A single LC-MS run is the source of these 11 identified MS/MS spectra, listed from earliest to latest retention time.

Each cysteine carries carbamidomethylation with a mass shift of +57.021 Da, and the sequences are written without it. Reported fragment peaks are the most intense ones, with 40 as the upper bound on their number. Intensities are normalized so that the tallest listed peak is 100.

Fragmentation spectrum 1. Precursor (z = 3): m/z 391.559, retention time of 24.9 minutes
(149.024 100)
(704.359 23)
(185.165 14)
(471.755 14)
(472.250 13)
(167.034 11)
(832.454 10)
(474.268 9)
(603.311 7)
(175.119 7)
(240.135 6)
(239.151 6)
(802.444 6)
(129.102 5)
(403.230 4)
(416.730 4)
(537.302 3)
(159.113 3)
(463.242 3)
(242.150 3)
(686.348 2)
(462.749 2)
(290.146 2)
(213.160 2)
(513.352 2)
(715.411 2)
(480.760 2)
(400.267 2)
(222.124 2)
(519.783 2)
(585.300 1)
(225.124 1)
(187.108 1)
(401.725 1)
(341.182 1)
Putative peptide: VIQKTEALDR
How sure: very high
Explained intensity: 43%
Cleavages seen: 9 of 9
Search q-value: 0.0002
Taxon: Dehalococcoides mccartyi
Precursor neutral mass: 1171.655 Da
Identified fragments:
(149.024 100) [none]
(704.359 23) [y6]
(185.165 14) [a2]
(471.755 14) [y8-H2O++]
(472.250 13) [y8-NH3++]
(167.034 11) [none]
(832.454 10) [y7]
(474.268 9) [y4]
(603.311 7) [y5]
(175.119 7) [y1]
(240.135 6) [none]
(239.151 6) [none]
(802.444 6) [none]
(129.102 5) [none]
(403.230 4) [y3]
(416.730 4) [y7++]
(537.302 3) [y9++]
(159.113 3) [none]
(463.242 3) [none]
(242.150 3) [int. IQ]
(686.348 2) [y6-H2O]
(462.749 2) [none]
(290.146 2) [y2]
(213.160 2) [b2]
(513.352 2) [none]
(715.411 2) [none]
(480.760 2) [y8++]
(400.267 2) [none]
(222.124 2) [none]
(519.783 2) [none]
(585.300 1) [y5-H2O]
(225.124 1) [none]
(187.108 1) [none]
(401.725 1) [none]
(341.182 1) [none]

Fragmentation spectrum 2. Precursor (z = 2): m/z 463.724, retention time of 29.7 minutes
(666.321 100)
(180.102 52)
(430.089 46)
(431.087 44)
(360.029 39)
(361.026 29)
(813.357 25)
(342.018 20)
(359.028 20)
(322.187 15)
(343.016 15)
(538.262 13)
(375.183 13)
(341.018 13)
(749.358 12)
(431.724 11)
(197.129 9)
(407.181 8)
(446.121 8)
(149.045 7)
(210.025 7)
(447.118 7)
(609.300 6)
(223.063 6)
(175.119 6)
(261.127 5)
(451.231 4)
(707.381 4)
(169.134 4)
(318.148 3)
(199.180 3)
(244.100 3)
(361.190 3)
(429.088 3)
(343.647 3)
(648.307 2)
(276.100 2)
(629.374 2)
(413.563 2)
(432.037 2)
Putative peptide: IM[Oxidation]GASEFR
How sure: very high
Explained intensity: 41%
Cleavages seen: 7 of 7
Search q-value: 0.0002
Taxon: Dehalococcoides mccartyi
Precursor neutral mass: 925.433 Da
Identified fragments:
(666.321 100) [y6]
(180.102 52) [none]
(430.089 46) [none]
(431.087 44) [none]
(360.029 39) [none]
(361.026 29) [none]
(813.357 25) [y7]
(342.018 20) [none]
(359.028 20) [none]
(322.187 15) [y2]
(343.016 15) [none]
(538.262 13) [y4]
(375.183 13) [y7-CH4SO++]
(341.018 13) [none]
(749.358 12) [y7-CH4SO]
(431.724 11) [prec-CH4SO++]
(197.129 9) [b2-CH4SO]
(407.181 8) [y7++]
(446.121 8) [none]
(149.045 7) [none]
(210.025 7) [none]
(447.118 7) [none]
(609.300 6) [y5]
(223.063 6) [none]
(175.119 6) [y1]
(261.127 5) [b2]
(451.231 4) [y3]
(707.381 4) [none]
(169.134 4) [none]
(318.148 3) [b3]
(199.180 3) [none]
(244.100 3) [none]
(361.190 3) [none]
(429.088 3) [none]
(343.647 3) [none]
(648.307 2) [y6-H2O]
(276.100 2) [int. M[Oxidation]GA]
(629.374 2) [none]
(413.563 2) [none]
(432.037 2) [none]

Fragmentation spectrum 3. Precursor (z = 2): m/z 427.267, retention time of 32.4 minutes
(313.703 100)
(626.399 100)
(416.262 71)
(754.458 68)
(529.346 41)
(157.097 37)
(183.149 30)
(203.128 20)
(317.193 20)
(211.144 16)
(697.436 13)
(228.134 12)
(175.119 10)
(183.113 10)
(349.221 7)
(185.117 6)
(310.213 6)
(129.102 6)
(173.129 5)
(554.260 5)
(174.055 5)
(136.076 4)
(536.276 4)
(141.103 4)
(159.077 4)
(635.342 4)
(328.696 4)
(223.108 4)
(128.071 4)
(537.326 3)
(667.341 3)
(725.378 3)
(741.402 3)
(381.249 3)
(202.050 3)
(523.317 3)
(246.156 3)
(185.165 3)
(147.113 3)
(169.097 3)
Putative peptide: VGAPLVAAR
How sure: very high
Explained intensity: 84%
Cleavages seen: 8 of 8
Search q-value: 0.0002
Taxon: Dehalococcoides mccartyi
Precursor neutral mass: 852.519 Da
Identified fragments:
(313.703 100) [y6++]
(626.399 100) [y6]
(416.262 71) [y4]
(754.458 68) [y8]
(529.346 41) [y5]
(157.097 37) [b2]
(183.149 30) [int. PL-CO]
(203.128 20) [none]
(317.193 20) [y3]
(211.144 16) [int. PL]
(697.436 13) [y7]
(228.134 12) [b3]
(175.119 10) [y1]
(183.113 10) [none]
(349.221 7) [y7++]
(185.117 6) [none]
(310.213 6) [int. PLV]
(129.102 6) [a2]
(173.129 5) [none]
(554.260 5) [none]
(174.055 5) [none]
(136.076 4) [none]
(536.276 4) [none]
(141.103 4) [int. AP-CO]
(159.077 4) [none]
(635.342 4) [none]
(328.696 4) [none]
(223.108 4) [none]
(128.071 4) [none]
(537.326 3) [none]
(667.341 3) [none]
(725.378 3) [none]
(741.402 3) [none]
(381.249 3) [int. APLV]
(202.050 3) [none]
(523.317 3) [none]
(246.156 3) [y2]
(185.165 3) [none]
(147.113 3) [none]
(169.097 3) [int. AP]

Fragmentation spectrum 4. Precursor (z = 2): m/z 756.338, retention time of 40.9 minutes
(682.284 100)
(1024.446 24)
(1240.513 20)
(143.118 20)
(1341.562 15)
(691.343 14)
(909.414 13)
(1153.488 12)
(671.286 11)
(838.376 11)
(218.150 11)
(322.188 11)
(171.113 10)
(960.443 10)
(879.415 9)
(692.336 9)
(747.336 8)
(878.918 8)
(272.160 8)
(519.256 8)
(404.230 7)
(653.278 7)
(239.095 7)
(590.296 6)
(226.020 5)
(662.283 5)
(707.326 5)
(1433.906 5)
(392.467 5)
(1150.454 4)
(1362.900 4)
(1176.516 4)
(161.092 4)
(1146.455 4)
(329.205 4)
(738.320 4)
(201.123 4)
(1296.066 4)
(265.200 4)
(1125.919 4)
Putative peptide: AVTSEDAM[Oxidation]TADWAK
How sure: very high
Explained intensity: 52%
Cleavages seen: 11 of 13
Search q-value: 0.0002
Taxon: Dehalococcoides mccartyi
Precursor neutral mass: 1510.661 Da
Identified fragments:
(682.284 100) [none]
(1024.446 24) [y9]
(1240.513 20) [y11]
(143.118 20) [a2]
(1341.562 15) [y12]
(691.343 14) [y6]
(909.414 13) [y8]
(1153.488 12) [y10]
(671.286 11) [y12++]
(838.376 11) [y7]
(218.150 11) [y2]
(322.188 11) [none]
(171.113 10) [b2]
(960.443 10) [y9-CH4SO]
(879.415 9) [none]
(692.336 9) [none]
(747.336 8) [prec-H2O++]
(878.918 8) [none]
(272.160 8) [b3]
(519.256 8) [y4]
(404.230 7) [y3]
(653.278 7) [none]
(239.095 7) [none]
(590.296 6) [y5]
(226.020 5) [none]
(662.283 5) [y12-H2O++]
(707.326 5) [none]
(1433.906 5) [none]
(392.467 5) [none]
(1150.454 4) [none]
(1362.900 4) [none]
(1176.516 4) [y11-CH4SO]
(161.092 4) [none]
(1146.455 4) [none]
(329.205 4) [none]
(738.320 4) [none]
(201.123 4) [y2-NH3]
(1296.066 4) [none]
(265.200 4) [none]
(1125.919 4) [none]

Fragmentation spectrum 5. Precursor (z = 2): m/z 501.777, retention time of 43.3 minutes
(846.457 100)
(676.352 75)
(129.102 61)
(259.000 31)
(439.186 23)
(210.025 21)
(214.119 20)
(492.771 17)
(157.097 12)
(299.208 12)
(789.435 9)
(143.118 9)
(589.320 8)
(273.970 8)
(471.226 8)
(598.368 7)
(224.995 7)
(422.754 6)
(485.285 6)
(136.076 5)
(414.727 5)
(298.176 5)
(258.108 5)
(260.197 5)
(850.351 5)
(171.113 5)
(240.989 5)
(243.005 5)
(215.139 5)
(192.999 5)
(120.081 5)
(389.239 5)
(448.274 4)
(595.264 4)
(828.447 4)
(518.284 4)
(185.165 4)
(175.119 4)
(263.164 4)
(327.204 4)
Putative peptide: GVGLSAEELK
How sure: very high
Explained intensity: 66%
Cleavages seen: 7 of 9
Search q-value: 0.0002
Taxon: Dehalococcoides mccartyi
Precursor neutral mass: 1001.539 Da
Identified fragments:
(846.457 100) [y8]
(676.352 75) [y6]
(129.102 61) [a2]
(259.000 31) [none]
(439.186 23) [none]
(210.025 21) [none]
(214.119 20) [b3]
(492.771 17) [prec-H2O++]
(157.097 12) [b2]
(299.208 12) [a4]
(789.435 9) [y7]
(143.118 9) [int. GL-CO]
(589.320 8) [y5]
(273.970 8) [none]
(471.226 8) [none]
(598.368 7) [none]
(224.995 7) [none]
(422.754 6) [none]
(485.285 6) [none]
(136.076 5) [none]
(414.727 5) [y8-H2O++]
(298.176 5) [none]
(258.108 5) [none]
(260.197 5) [y2]
(850.351 5) [none]
(171.113 5) [int. GL]
(240.989 5) [none]
(243.005 5) [none]
(215.139 5) [none]
(192.999 5) [none]
(120.081 5) [none]
(389.239 5) [y3]
(448.274 4) [none]
(595.264 4) [none]
(828.447 4) [y8-H2O]
(518.284 4) [y4]
(185.165 4) [none]
(175.119 4) [none]
(263.164 4) [none]
(327.204 4) [b4]

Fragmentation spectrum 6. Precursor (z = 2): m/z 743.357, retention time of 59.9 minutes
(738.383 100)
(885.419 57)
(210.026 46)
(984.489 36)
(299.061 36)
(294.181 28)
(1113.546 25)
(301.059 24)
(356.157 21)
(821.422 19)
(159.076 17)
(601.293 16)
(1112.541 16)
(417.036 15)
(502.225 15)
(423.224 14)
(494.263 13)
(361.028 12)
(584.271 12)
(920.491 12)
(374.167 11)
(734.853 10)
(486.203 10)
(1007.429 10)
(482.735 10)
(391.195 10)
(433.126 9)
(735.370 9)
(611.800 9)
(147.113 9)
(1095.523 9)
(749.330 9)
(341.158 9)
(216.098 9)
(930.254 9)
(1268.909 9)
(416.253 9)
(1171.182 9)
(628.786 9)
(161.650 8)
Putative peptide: TGSQQVM[Oxidation]PFAEFK
How sure: very high
Explained intensity: 59%
Cleavages seen: 9 of 12
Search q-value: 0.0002
Taxon: Dehalococcoides mccartyi
Precursor neutral mass: 1484.699 Da
Identified fragments:
(738.383 100) [y6]
(885.419 57) [y7]
(210.026 46) [none]
(984.489 36) [y8]
(299.061 36) [none]
(294.181 28) [y2]
(1113.546 25) [none]
(301.059 24) [none]
(356.157 21) [b4-H2O]
(821.422 19) [y7-CH4SO]
(159.076 17) [b2]
(601.293 16) [b6]
(1112.541 16) [y9]
(417.036 15) [none]
(502.225 15) [b5]
(423.224 14) [y3]
(494.263 13) [y4]
(361.028 12) [none]
(584.271 12) [b6-NH3]
(920.491 12) [y8-CH4SO]
(374.167 11) [b4]
(734.853 10) [none]
(486.203 10) [none]
(1007.429 10) [none]
(482.735 10) [none]
(391.195 10) [none]
(433.126 9) [none]
(735.370 9) [none]
(611.800 9) [y10-H2O++]
(147.113 9) [y1]
(1095.523 9) [y9-NH3]
(749.330 9) [none]
(341.158 9) [none]
(216.098 9) [int. SQ]
(930.254 9) [none]
(1268.909 9) [none]
(416.253 9) [none]
(1171.182 9) [none]
(628.786 9) [none]
(161.650 8) [none]

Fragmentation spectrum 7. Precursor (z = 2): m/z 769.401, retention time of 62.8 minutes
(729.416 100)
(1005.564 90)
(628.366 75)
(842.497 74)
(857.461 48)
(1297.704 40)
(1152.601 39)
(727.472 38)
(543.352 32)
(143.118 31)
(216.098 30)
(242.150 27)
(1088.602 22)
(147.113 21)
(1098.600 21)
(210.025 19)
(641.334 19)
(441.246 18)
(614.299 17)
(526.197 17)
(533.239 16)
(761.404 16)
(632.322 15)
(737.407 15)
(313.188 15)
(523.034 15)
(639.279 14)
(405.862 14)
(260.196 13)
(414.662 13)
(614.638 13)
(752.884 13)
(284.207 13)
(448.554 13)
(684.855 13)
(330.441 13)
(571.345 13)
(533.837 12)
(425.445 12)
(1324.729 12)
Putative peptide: GISQM[Oxidation]YITGPDVIK
How sure: very high
Explained intensity: 53%
Cleavages seen: 8 of 13
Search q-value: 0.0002
Taxon: Dehalococcoides mccartyi
Precursor neutral mass: 1536.787 Da
Identified fragments:
(729.416 100) [y7]
(1005.564 90) [y9]
(628.366 75) [y6]
(842.497 74) [y8]
(857.461 48) [none]
(1297.704 40) [none]
(1152.601 39) [y10]
(727.472 38) [none]
(543.352 32) [none]
(143.118 31) [a2]
(216.098 30) [int. SQ]
(242.150 27) [none]
(1088.602 22) [y10-CH4SO]
(147.113 21) [y1]
(1098.600 21) [none]
(210.025 19) [none]
(641.334 19) [none]
(441.246 18) [none]
(614.299 17) [none]
(526.197 17) [int. SQM[Oxidation]Y]
(533.239 16) [b5]
(761.404 16) [none]
(632.322 15) [y11-NH3++]
(737.407 15) [none]
(313.188 15) [none]
(523.034 15) [none]
(639.279 14) [none]
(405.862 14) [none]
(260.196 13) [y2]
(414.662 13) [none]
(614.638 13) [none]
(752.884 13) [none]
(284.207 13) [none]
(448.554 13) [none]
(684.855 13) [none]
(330.441 13) [none]
(571.345 13) [y5]
(533.837 12) [none]
(425.445 12) [none]
(1324.729 12) [none]

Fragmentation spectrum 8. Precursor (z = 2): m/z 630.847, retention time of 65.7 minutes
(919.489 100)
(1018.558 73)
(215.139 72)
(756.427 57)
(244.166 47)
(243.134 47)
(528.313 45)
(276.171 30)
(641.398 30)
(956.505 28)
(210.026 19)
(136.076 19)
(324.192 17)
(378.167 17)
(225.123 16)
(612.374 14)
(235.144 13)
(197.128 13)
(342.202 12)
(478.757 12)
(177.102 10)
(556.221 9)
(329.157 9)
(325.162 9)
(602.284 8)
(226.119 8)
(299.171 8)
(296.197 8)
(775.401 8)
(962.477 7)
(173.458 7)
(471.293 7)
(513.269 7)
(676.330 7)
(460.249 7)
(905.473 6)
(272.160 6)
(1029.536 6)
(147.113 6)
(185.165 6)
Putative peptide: EIVYDIGGGIPK
How sure: very high
Explained intensity: 70%
Cleavages seen: 8 of 11
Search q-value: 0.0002
Taxon: Dehalococcoides mccartyi
Precursor neutral mass: 1259.679 Da
Identified fragments:
(919.489 100) [y9]
(1018.558 73) [y10]
(215.139 72) [a2]
(756.427 57) [y8]
(244.166 47) [y2]
(243.134 47) [b2]
(528.313 45) [y6]
(276.171 30) [none]
(641.398 30) [y7]
(956.505 28) [none]
(210.026 19) [none]
(136.076 19) [imm. Y]
(324.192 17) [b3-H2O]
(378.167 17) [int. VYD]
(225.123 16) [b2-H2O]
(612.374 14) [none]
(235.144 13) [none]
(197.128 13) [none]
(342.202 12) [b3]
(478.757 12) [none]
(177.102 10) [none]
(556.221 9) [none]
(329.157 9) [none]
(325.162 9) [none]
(602.284 8) [b5-H2O]
(226.119 8) [none]
(299.171 8) [none]
(296.197 8) [none]
(775.401 8) [none]
(962.477 7) [none]
(173.458 7) [none]
(471.293 7) [y5]
(513.269 7) [none]
(676.330 7) [none]
(460.249 7) [y9++]
(905.473 6) [none]
(272.160 6) [none]
(1029.536 6) [none]
(147.113 6) [y1]
(185.165 6) [none]

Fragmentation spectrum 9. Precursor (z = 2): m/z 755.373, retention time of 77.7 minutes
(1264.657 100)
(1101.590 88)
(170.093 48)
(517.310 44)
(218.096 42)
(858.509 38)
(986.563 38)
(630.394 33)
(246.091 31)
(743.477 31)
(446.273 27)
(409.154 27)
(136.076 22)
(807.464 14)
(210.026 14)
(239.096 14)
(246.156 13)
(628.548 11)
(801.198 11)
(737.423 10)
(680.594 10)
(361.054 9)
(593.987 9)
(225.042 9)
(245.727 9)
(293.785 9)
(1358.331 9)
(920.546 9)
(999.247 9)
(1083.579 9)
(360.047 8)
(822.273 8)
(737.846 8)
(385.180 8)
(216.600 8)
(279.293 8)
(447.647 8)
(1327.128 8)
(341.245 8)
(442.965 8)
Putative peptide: NMYDQDLLATVAR
How sure: very high
Explained intensity: 66%
Cleavages seen: 9 of 12
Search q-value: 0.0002
Taxon: Dehalococcoides mccartyi
Precursor neutral mass: 1508.731 Da
Identified fragments:
(1264.657 100) [y11]
(1101.590 88) [y10]
(170.093 48) [none]
(517.310 44) [y5]
(218.096 42) [a2]
(858.509 38) [y8]
(986.563 38) [y9]
(630.394 33) [y6]
(246.091 31) [b2]
(743.477 31) [y7]
(446.273 27) [y4]
(409.154 27) [b3]
(136.076 22) [imm. Y]
(807.464 14) [none]
(210.026 14) [none]
(239.096 14) [none]
(246.156 13) [y2]
(628.548 11) [none]
(801.198 11) [none]
(737.423 10) [none]
(680.594 10) [none]
(361.054 9) [none]
(593.987 9) [none]
(225.042 9) [none]
(245.727 9) [none]
(293.785 9) [none]
(1358.331 9) [none]
(920.546 9) [none]
(999.247 9) [none]
(1083.579 9) [y10-H2O]
(360.047 8) [none]
(822.273 8) [none]
(737.846 8) [none]
(385.180 8) [none]
(216.600 8) [none]
(279.293 8) [none]
(447.647 8) [none]
(1327.128 8) [none]
(341.245 8) [none]
(442.965 8) [none]

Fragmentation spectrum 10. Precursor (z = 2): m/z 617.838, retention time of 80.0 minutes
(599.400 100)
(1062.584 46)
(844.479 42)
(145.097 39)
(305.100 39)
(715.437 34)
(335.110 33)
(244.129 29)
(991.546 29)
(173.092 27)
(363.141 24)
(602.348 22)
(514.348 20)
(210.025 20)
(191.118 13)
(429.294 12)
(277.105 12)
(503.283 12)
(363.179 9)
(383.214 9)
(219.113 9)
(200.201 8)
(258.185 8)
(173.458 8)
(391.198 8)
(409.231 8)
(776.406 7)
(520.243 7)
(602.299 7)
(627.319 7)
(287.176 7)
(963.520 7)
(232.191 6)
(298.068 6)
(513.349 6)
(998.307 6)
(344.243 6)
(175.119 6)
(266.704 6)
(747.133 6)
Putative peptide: TAAFEIVDALGK
How sure: very high
Explained intensity: 45%
Cleavages seen: 6 of 11
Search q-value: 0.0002
Taxon: Dehalococcoides mccartyi
Precursor neutral mass: 1233.661 Da
Identified fragments:
(599.400 100) [none]
(1062.584 46) [y10]
(844.479 42) [y8]
(145.097 39) [a2]
(305.100 39) [none]
(715.437 34) [y7]
(335.110 33) [none]
(244.129 29) [b3]
(991.546 29) [y9]
(173.092 27) [b2]
(363.141 24) [none]
(602.348 22) [y6]
(514.348 20) [none]
(210.025 20) [none]
(191.118 13) [int. AF-CO]
(429.294 12) [none]
(277.105 12) [none]
(503.283 12) [y5]
(363.179 9) [none]
(383.214 9) [none]
(219.113 9) [int. AF]
(200.201 8) [none]
(258.185 8) [none]
(173.458 8) [none]
(391.198 8) [b4]
(409.231 8) [none]
(776.406 7) [none]
(520.243 7) [b5]
(602.299 7) [none]
(627.319 7) [none]
(287.176 7) [none]
(963.520 7) [none]
(232.191 6) [none]
(298.068 6) [none]
(513.349 6) [none]
(998.307 6) [none]
(344.243 6) [none]
(175.119 6) [none]
(266.704 6) [none]
(747.133 6) [none]

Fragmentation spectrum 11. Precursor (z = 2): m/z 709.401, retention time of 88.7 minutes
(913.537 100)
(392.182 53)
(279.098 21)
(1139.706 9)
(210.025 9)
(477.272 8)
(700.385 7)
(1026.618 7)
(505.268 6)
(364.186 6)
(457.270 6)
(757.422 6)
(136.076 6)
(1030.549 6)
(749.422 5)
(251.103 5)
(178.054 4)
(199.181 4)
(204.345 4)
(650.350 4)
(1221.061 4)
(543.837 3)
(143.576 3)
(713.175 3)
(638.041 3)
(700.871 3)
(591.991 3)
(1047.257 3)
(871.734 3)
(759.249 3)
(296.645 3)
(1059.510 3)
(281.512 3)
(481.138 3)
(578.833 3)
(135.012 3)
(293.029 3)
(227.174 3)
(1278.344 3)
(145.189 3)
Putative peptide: YDLIPNLIETVK
How sure: high
Explained intensity: 69%
Cleavages seen: 3 of 11
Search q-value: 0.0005
Taxon: Dehalococcoides mccartyi
Precursor neutral mass: 1416.787 Da
Identified fragments:
(913.537 100) [y8]
(392.182 53) [b3]
(279.098 21) [b2]
(1139.706 9) [y10]
(210.025 9) [none]
(477.272 8) [a4]
(700.385 7) [none]
(1026.618 7) [y9]
(505.268 6) [b4]
(364.186 6) [a3]
(457.270 6) [y8++]
(757.422 6) [none]
(136.076 6) [imm. Y]
(1030.549 6) [none]
(749.422 5) [none]
(251.103 5) [a2]
(178.054 4) [none]
(199.181 4) [int. LI-CO]
(204.345 4) [none]
(650.350 4) [none]
(1221.061 4) [none]
(543.837 3) [none]
(143.576 3) [none]
(713.175 3) [none]
(638.041 3) [none]
(700.871 3) [none]
(591.991 3) [none]
(1047.257 3) [none]
(871.734 3) [none]
(759.249 3) [none]
(296.645 3) [none]
(1059.510 3) [none]
(281.512 3) [none]
(481.138 3) [none]
(578.833 3) [none]
(135.012 3) [none]
(293.029 3) [none]
(227.174 3) [int. LI]
(1278.344 3) [none]
(145.189 3) [none]

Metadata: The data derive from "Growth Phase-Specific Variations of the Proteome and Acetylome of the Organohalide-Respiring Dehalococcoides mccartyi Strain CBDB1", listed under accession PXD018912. The origin of the sample is Dehalococcoides mccartyi CBDB1. The study examines how the proteome and the lysine acetylome of the organohalide-respiring bacterium Dehalococcoides mccartyi strain CBDB1 change across growth phases when it grows on 1,2,3-trichlorobenzene. Triplicate cultures were harvested in exponential and stationary phase. A second experiment also covered the inoculum and a control culture without electron acceptor, alongside transcript quantification of reductive dehalogenase genes. Conditions of this sample: strain: CBDB1; material: cells; medium: carbonate-buffered synthetic medium with acetate, hydrogen and 1,2,3-trichlorobenzene. Peptides were generated by digestion with trypsin.